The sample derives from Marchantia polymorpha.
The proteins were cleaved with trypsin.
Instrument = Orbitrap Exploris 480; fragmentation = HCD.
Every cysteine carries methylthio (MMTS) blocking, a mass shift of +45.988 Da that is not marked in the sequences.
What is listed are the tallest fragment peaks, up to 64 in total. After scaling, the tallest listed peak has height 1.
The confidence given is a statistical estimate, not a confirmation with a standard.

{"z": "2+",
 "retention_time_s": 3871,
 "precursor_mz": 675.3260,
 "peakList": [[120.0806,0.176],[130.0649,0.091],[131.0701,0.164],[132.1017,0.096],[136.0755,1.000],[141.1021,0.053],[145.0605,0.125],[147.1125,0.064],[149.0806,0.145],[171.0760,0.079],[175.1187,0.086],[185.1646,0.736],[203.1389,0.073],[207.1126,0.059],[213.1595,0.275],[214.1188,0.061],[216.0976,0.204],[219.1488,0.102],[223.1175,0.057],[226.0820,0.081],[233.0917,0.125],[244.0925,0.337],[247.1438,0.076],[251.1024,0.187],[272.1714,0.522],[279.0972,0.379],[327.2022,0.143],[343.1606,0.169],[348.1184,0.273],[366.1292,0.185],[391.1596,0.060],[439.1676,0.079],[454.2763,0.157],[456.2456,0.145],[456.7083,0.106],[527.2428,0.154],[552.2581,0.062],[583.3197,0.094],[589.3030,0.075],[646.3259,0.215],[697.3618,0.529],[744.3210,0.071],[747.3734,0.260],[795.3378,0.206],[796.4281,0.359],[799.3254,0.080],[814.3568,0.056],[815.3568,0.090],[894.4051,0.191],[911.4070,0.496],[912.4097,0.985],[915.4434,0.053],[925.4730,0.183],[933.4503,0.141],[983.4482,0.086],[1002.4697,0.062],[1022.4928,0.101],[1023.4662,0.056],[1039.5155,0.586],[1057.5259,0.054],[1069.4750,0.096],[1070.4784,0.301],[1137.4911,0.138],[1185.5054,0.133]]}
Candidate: LVNEVNELS[+79.9663]PR
Estimated confidence: 0.99
Elemental formula: C54H93N16O22P | Intensity explained: 37% | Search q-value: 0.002 | Organism: Marchantia polymorpha | Residues the ladder does not order: L1-V2, N6-E7
Interpreted peaks: y1+ = 175.12; a2+ = 185.16; b2+ = 213.16; y2+ = 272.17; b3+ = 327.20; VNE internal = 343.16; y3+ = 439.17; y4-H3PO4+ = 454.28; b4+ = 456.25; y4+ = 552.26; y5-H3PO4+ = 583.32; y6-H3PO4+ = 697.36; y6+ = 795.34; y7-H3PO4+ = 796.43; y7+ = 894.41; y8-H3PO4+ = 925.47; y9-H3PO4+ = 1039.52; y9+ = 1137.49